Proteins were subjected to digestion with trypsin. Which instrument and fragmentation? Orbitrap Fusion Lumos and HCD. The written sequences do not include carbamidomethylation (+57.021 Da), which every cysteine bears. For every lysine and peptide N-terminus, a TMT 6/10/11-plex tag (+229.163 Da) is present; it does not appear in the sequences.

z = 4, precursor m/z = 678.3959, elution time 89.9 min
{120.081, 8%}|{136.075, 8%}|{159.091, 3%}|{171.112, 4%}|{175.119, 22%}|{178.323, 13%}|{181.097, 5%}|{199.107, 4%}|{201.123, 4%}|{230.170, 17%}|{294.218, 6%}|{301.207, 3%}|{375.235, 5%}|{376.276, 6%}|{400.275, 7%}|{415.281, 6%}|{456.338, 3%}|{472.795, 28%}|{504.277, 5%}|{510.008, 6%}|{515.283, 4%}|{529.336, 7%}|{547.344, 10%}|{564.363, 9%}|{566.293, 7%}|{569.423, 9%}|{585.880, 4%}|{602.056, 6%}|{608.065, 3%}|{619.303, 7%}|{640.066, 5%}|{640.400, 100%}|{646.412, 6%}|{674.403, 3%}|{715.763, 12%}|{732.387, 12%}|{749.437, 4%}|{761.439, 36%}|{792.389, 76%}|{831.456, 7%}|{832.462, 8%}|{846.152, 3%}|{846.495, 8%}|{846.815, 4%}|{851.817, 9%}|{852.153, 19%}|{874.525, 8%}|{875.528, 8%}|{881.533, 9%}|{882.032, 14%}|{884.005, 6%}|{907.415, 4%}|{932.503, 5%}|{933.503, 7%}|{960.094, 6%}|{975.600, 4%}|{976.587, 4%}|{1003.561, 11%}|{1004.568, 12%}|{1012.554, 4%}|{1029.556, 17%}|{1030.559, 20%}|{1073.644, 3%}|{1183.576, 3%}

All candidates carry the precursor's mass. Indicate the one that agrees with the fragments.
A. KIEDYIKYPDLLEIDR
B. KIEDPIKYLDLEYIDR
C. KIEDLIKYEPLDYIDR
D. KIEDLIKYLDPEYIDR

Option D: KIEDLIKYLDPEYIDR. b and y ions with a match: 6 for A, 8 for B, 13 for C and 17 for D.

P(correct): 0.99
Annotated peaks:
mz,ion
640.400,b10^3+
792.389,y6
472.795,b4^2+
175.119,y1
230.170,intact tag
715.763,b12^3+
564.363,b8^3+
136.075,imm(Y)
529.336,b5^2+
566.293,y4
294.218,b1^2+
510.008,b7^3+
602.056,b9^3+
884.005,y12^2+
960.094,b10^2+
415.281,b3^2+
932.503,y13-H2O^2+
585.880,b6^2+
907.415,y7
749.437,internal KYLD
846.152,b15^3+